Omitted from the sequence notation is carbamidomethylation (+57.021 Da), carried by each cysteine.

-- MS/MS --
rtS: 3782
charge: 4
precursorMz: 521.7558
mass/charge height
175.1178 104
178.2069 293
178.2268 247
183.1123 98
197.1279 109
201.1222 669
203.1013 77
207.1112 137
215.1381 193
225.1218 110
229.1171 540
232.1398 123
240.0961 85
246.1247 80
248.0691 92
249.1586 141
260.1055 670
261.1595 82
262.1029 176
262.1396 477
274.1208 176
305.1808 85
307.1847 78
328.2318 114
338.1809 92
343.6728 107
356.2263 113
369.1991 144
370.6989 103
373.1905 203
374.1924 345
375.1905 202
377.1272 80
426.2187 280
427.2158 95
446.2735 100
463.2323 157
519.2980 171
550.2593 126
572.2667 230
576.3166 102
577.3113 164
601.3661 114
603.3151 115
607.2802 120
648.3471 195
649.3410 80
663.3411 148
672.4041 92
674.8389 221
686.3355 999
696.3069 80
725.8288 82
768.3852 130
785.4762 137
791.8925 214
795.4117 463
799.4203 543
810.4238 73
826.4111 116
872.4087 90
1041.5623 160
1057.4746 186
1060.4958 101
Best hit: VELCSFSGYK[GG]IYPGHGR
Confidence in the match: near certain, 99%
Runners-up: none in contention
Calculated mass: 2082.9945 Da
Precursor error: -0.2 ppm
Cleavages seen: 11 of 16
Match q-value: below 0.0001
Source protein: Large ribosomal subunit protein eL24 (RPL24, P83731)
Residues: 3-19
Observed mass: 2082.994 Da
Residues whose order the peaks leave open: V1-E2, L3-C4, S5-F6, S7-Y9
Explained peaks: 175.1178 [y1], 201.1222 [a2], 229.1171 [b2], 232.1398 [y2], 262.1396 [y5 2+], 343.6728 [y6 2+], 369.1991 [y3], 426.2187 [y4], 463.2323 [internal GYK[GG]], 550.2593 [internal SGYK[GG]], 576.3166 [internal GYK[GG]I], 674.8389 [y11 2+], 686.3355 [y6], 791.8925 [y13 2+], 799.4203 [y7], 1041.5623 [y8]

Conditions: Taxonomy: Homo sapiens. Sample conditions: strain: HEK293T; material: cells; genotype: mysterin RING finger and ATPase mutant (H4014N/K2426A/K2775A) overexpression; extract: K-ε-GG ubiquitin remnant peptide enrichment. Protease for the digest: trypsin. For these measurements the instrument was Orbitrap Fusion Lumos and fragmentation was done by HCD.